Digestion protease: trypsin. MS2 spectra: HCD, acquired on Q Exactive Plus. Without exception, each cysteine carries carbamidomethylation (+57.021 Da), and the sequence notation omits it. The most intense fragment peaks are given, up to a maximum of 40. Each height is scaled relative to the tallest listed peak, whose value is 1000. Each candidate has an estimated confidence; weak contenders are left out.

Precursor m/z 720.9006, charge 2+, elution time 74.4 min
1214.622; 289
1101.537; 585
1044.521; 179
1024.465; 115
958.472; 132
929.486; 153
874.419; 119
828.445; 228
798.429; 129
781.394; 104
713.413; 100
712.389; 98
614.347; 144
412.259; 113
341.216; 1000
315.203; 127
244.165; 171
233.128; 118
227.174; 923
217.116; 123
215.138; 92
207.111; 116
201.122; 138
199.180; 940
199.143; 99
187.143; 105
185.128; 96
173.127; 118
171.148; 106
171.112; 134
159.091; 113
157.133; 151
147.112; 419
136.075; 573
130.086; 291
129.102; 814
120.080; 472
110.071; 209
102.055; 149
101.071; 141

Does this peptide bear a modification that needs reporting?
None.

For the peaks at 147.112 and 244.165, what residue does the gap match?
Taking the difference yields 97.053, in agreement with proline (P), residue mass 97.053.

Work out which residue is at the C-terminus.
K, that is, lysine.

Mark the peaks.
129.102 (y1-H2O) | 130.086 (y1-NH3) | 147.112 (y1) | 171.112 (int IG) | 173.127 (int VT-CO) | 199.180 (a2) | 201.122 (int VT) | 227.174 (b2) | 244.165 (y2) | 341.216 (y3) | 614.347 (y6) | 712.389 (precursor-NH3 2+) | 713.413 (y7) | 828.445 (y8) | 929.486 (y9) | 1044.521 (y10) | 1101.537 (y11) | 1214.622 (y12)

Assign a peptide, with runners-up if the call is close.
ILIGDTDVTTAPPK
Probability correct: 99%